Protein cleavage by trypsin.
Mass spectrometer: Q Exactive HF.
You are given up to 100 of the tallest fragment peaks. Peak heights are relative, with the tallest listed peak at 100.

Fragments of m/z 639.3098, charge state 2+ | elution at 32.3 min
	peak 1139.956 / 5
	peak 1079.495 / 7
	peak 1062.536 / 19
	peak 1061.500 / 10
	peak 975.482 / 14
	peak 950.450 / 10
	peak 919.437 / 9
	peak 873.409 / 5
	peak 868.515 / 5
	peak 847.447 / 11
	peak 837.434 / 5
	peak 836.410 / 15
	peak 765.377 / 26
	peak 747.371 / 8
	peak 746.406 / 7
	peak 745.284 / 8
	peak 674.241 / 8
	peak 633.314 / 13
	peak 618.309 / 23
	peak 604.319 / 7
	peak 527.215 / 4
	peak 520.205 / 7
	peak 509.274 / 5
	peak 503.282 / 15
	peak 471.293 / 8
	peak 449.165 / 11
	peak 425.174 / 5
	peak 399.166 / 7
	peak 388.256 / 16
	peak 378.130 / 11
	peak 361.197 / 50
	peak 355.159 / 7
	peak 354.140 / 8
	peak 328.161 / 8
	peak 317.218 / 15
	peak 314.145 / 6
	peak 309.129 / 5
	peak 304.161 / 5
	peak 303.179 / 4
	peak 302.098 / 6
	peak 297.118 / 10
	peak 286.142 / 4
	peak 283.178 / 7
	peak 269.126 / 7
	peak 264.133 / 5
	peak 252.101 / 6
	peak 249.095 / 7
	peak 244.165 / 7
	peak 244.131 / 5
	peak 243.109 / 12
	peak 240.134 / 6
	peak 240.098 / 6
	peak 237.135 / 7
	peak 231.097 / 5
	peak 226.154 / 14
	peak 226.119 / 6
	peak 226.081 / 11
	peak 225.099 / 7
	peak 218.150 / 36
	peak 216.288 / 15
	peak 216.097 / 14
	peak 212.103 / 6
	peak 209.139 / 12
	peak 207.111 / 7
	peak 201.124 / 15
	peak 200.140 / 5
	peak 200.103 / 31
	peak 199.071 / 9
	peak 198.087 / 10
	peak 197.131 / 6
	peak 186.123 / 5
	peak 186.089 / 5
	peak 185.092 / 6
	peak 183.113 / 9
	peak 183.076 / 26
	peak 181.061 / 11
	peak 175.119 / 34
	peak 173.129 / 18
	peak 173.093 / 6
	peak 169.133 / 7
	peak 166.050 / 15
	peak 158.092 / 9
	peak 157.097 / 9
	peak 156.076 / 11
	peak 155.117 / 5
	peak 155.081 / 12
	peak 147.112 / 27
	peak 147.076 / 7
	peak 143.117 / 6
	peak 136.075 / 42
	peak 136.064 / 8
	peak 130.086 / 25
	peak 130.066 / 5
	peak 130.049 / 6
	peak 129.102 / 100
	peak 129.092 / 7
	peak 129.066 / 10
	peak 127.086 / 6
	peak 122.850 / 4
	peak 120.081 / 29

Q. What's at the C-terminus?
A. K (lysine).

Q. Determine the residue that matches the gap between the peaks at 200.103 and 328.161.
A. The residue matching the gap of 128.058 is glutamine (Q), residue mass 128.059.

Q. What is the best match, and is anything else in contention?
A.
1. AQQNAFDDAVAK | 99%

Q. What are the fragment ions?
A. 129.102 y1-H2O | 218.150 y2 | 200.103 b2 | 120.081 imm(F) | 147.112 y1 | 765.377 y7 | 183.076 b2-NH3 | 130.086 y1-NH3 | 618.309 y6 | 388.256 y4 | 317.218 y3 | 503.282 y5 | 201.124 y2-NH3 | 836.410 y8 | 378.130 int(FDD) | 449.165 int(AFDD) | 950.450 y9 | 747.371 y7-H2O | 328.161 b3 | 314.145 int(QNA) | 302.098 int(DDA) | 425.174 b4-NH3 | 200.140 y2-H2O

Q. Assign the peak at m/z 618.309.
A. Peak at m/z 618.309, assigned y6: the last 6 residues (DDAVAK), charge 1+.

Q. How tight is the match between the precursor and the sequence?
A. m/z (calc) = 639.3097; error = +0.2 ppm.

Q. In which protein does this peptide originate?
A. Class E vacuolar protein-sorting machinery protein hse1 (hse1, Q4WHP5, Aspergillus fumigatus), residues 4 to 15; number of other genes with the same peptide: 3.